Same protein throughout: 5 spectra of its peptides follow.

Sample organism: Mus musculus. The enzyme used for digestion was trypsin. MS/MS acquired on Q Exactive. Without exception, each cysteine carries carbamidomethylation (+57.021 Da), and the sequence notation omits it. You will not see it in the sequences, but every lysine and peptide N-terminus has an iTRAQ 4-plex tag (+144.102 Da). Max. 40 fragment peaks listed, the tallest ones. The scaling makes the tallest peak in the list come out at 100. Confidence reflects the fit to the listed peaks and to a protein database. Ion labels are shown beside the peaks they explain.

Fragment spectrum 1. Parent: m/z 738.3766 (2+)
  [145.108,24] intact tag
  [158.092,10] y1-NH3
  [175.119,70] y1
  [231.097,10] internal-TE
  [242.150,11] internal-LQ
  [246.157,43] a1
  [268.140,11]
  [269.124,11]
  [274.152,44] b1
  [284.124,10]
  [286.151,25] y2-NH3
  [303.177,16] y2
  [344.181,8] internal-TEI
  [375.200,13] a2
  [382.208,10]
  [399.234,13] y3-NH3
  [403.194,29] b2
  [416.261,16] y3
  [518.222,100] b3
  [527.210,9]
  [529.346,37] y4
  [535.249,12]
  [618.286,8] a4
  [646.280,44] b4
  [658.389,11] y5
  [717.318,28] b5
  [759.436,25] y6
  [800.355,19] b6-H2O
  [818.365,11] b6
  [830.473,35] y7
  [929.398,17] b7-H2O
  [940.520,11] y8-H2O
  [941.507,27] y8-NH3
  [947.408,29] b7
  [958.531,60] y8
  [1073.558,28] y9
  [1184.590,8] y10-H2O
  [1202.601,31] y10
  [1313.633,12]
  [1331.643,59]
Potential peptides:
  EEDQATEILQR [high]

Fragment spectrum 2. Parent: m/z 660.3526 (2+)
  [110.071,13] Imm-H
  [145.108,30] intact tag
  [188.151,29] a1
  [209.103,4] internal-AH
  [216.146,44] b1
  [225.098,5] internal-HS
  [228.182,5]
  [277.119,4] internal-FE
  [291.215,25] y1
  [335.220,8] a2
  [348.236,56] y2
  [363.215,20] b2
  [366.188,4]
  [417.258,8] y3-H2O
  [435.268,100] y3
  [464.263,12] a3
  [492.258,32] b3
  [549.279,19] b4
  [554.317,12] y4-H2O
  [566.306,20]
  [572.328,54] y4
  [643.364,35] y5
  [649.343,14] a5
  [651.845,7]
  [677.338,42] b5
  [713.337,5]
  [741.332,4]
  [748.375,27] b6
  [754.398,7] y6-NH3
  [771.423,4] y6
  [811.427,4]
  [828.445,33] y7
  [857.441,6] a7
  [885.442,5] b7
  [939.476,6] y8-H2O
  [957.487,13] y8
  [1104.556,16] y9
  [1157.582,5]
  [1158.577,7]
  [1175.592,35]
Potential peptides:
  AFEGQAHSGK [high]

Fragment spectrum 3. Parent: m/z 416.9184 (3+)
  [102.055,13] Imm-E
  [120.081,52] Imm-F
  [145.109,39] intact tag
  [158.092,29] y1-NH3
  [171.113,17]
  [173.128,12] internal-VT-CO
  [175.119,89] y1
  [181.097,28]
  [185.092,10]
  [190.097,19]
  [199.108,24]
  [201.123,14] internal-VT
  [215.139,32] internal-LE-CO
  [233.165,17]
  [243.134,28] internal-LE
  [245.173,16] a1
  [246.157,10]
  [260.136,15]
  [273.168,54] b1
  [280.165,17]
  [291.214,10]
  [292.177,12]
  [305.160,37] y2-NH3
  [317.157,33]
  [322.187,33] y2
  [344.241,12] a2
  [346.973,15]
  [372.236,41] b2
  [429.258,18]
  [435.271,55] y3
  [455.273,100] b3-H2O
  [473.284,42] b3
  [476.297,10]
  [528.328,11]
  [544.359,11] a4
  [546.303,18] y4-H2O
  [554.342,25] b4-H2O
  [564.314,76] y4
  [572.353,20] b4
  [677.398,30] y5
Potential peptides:
  QVTVLELFR [high]

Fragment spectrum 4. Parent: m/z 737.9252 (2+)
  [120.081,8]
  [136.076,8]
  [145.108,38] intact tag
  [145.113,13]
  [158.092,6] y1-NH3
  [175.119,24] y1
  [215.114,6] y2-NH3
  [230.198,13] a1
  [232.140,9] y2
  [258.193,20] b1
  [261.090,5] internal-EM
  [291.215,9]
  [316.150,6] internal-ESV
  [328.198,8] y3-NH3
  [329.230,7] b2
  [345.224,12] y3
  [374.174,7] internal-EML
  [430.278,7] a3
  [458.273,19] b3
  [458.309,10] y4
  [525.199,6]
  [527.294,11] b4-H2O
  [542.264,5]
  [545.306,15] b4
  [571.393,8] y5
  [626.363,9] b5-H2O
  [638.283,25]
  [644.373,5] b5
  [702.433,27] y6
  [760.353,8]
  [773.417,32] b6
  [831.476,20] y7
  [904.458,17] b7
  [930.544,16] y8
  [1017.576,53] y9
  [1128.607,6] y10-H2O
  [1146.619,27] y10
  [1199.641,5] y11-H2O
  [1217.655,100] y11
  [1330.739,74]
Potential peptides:
  IAESVEMLILGR [high]

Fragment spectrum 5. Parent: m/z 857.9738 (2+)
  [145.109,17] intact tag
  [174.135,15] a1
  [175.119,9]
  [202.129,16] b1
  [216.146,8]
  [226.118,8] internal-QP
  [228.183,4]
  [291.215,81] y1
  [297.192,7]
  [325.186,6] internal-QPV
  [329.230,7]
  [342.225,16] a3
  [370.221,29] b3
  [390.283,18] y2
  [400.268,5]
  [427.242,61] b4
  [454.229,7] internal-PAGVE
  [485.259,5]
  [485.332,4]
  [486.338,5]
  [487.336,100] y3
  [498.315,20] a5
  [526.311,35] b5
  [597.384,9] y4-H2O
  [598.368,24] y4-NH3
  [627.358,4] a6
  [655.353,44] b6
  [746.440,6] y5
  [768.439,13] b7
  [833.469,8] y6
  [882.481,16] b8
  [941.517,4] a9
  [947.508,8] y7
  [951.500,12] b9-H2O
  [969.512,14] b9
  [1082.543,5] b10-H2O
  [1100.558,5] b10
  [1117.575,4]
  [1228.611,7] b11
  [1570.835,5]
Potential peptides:
  GPAGVELNSMQPVK [high]

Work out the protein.
Solute carrier family 2, facilitated glucose transporter member 3 (Slc2a3, P32037).

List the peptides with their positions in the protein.
IAESVEMLILGR (113-124), EEDQATEILQR (218-228), QVTVLELFR (254-262), AFEGQAHSGK (464-473), GPAGVELNSMQPVK (474-487).

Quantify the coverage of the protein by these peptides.
56 of the 493 residues, or 11%.